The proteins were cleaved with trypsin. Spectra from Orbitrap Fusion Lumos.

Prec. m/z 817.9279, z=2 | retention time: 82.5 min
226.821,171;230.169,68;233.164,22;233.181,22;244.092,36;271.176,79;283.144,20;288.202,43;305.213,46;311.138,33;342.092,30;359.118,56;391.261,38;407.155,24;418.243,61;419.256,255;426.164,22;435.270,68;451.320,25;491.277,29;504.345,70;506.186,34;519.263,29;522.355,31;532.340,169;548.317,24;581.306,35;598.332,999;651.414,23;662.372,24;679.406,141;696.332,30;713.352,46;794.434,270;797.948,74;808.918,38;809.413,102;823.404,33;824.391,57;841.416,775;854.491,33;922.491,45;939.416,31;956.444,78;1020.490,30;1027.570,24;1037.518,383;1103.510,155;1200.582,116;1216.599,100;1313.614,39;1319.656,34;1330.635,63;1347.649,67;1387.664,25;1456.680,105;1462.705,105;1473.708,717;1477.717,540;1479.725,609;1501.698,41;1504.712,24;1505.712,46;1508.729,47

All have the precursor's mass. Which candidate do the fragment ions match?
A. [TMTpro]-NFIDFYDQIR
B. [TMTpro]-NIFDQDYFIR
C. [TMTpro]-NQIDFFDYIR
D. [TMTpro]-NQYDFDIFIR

The answer is B, [TMTpro]-NIFDQDYFIR. How many b and y ions does each candidate match? 8 for A, 16 for B, 6 for C and 6 for D.

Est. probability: 99%
Identified fragments: [(244.092, "int(DQ)"), (271.176, "y2-NH3"), (283.144, "int(YF-CO)"), (288.202, "y2"), (305.213, "tag ion"), (311.138, "int(YF)"), (359.118, "int(DQD)"), (391.261, "a1"), (407.155, "int(QDY)"), (418.243, "y3-NH3"), (419.256, "b1"), (426.164, "int(DYF)"), (435.270, "y3"), (504.345, "a2"), (506.186, "int(FDQD)"), (532.340, "b2"), (581.306, "y4-NH3"), (598.332, "y4"), (651.414, "a3"), (679.406, "b3"), (696.332, "y5-NH3"), (713.352, "y5"), (794.434, "b4"), (808.918, "parent-H2O^2+"), (809.413, "parent-NH3^2+"), (823.404, "y6-H2O"), (824.391, "y6-NH3"), (841.416, "y6"), (922.491, "b5"), (939.416, "y7-NH3"), (956.444, "y7"), (1020.490, "b6-NH3"), (1037.518, "b6"), (1103.510, "y8"), (1200.582, "b7"), (1216.599, "y9"), (1319.656, "a8"), (1347.649, "b8")]